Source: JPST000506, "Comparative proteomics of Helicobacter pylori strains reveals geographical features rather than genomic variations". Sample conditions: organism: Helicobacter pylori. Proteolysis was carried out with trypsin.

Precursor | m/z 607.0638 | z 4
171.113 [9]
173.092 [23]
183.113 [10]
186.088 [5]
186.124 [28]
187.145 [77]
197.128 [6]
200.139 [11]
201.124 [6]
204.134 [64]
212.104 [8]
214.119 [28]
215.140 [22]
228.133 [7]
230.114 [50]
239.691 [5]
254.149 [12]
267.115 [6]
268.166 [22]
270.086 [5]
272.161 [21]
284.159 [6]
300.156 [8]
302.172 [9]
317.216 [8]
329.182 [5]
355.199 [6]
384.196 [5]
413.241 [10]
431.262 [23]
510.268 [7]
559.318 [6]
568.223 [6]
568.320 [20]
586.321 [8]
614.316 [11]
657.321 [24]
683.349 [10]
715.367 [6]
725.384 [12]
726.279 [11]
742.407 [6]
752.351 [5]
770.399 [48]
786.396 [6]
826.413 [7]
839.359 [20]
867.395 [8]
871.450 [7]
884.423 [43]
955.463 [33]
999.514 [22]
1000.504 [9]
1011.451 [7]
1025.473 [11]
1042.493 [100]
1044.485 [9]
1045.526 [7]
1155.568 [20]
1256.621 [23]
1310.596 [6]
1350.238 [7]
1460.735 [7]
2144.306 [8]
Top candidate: [Carbamidomethyl]-VGGKEEITQVATISANSDHNIGK [70%]
Neutral mass: 2424.226 Da
Interpreted peaks: 171.113 -> VA internal; 173.092 -> AT internal; 183.113 -> IS-H2O internal; 186.088 -> AN internal; 186.124 -> a2; 187.145 -> IT-CO internal; 197.128 -> IT-H2O internal; 200.139 -> QV-CO internal; 201.124 -> IS internal; 204.134 -> y2; 212.104 -> TQ-H2O internal; 214.119 -> b2; 215.140 -> IT internal; 228.133 -> QV internal; 230.114 -> TQ internal; 254.149 -> VAT-H2O internal; 272.161 -> VAT internal; 284.159 -> TIS-H2O internal; 302.172 -> TIS internal; 317.216 -> y3; 329.182 -> TQV internal; 431.262 -> y4; 510.268 -> b5-H2O; 568.320 -> y5; 657.321 -> b6; 683.349 -> y6; 742.407 -> a7; 770.399 -> b7; 867.395 -> y8-NH3; 871.450 -> b8; 884.423 -> y8; 955.463 -> y9; 999.514 -> b9; 1025.473 -> y10-NH3; 1042.493 -> y10; 1155.568 -> y11; 1256.621 -> y12